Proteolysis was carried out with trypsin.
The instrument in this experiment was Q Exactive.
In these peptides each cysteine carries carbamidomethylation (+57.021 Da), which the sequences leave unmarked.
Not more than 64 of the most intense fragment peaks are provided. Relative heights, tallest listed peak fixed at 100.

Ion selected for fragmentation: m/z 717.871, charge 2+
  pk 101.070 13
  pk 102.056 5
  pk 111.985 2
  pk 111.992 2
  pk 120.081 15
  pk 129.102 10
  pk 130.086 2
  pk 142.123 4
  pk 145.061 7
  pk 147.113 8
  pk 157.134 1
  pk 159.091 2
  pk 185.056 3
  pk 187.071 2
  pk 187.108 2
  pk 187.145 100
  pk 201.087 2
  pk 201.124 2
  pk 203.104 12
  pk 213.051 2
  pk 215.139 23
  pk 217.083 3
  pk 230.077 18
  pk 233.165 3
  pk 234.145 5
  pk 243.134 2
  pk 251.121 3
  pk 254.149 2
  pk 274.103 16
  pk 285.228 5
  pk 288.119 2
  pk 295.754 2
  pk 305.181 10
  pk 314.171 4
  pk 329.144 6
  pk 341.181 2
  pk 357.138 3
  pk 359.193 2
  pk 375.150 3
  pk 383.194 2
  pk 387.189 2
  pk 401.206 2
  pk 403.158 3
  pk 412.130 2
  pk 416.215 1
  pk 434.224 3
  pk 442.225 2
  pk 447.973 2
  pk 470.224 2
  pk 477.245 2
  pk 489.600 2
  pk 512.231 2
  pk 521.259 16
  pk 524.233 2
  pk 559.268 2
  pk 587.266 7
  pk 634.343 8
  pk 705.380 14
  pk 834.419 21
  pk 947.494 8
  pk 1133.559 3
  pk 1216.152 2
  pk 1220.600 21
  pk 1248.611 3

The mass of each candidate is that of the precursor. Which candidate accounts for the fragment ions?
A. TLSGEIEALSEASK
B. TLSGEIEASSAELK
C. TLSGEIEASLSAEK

A - TLSGEIEALSEASK.

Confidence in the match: confident, 99%
Peak annotations: {"102.056": "imm. E", "129.102": "y1-H2O", "130.086": "y1-NH3", "145.061": "int SG", "147.113": "y1", "187.071": "int GE", "187.145": "a2", "201.087": "int EA", "201.124": "int LS", "215.139": "b2", "217.083": "int SE", "234.145": "y2", "243.134": "int EI", "274.103": "int SGE", "288.119": "int SEA", "305.181": "y3", "314.171": "int IEA", "341.181": "b4-H2O", "359.193": "b4", "375.150": "int SEAS", "387.189": "int LSGE", "401.206": "int EALS", "416.215": "y4-H2O", "434.224": "y4", "470.224": "b5-H2O", "521.259": "y5", "634.343": "y6", "705.380": "y7", "834.419": "y8", "947.494": "y9", "1133.559": "y11", "1220.600": "y12"}